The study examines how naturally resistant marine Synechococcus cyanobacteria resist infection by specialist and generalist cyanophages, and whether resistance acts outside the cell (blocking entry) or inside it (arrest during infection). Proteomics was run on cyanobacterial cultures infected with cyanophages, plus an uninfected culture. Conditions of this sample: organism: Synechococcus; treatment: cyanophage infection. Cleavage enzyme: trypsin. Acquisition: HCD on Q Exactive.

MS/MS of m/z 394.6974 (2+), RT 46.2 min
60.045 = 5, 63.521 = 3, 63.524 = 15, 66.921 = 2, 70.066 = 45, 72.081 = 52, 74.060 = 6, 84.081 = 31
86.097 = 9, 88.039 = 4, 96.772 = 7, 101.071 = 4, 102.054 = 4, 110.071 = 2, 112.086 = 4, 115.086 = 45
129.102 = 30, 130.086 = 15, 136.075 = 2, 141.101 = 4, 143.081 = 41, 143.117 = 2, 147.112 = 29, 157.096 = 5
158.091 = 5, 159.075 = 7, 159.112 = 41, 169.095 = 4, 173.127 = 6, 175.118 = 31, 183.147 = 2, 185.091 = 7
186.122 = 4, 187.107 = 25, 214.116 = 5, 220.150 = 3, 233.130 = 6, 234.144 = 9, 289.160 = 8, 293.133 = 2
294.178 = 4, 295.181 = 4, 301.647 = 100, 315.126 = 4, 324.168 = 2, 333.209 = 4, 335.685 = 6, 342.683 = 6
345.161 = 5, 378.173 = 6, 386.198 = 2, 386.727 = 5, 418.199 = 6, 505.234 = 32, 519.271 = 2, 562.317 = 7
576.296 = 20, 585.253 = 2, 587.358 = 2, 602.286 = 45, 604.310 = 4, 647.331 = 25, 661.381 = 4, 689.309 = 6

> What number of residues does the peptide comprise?
7 residues in total.

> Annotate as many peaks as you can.
60.045 = immonium S; 70.066 = immonium P; 72.081 = immonium V; 102.054 = immonium E; 112.086 = immonium R-NH3; 157.096 = int SP-CO; 158.091 = y1-NH3; 159.112 = a2; 169.095 = b2-H2O; 175.118 = y1; 185.091 = int SP; 187.107 = b2; 289.160 = y2; 293.133 = y5-NH3²⁺; 301.647 = y5²⁺; 345.161 = y6²⁺; 418.199 = y3; 505.234 = y4; 602.286 = y5

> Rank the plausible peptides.
1. VSPSENR	99%

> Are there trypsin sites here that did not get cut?
No missed sites.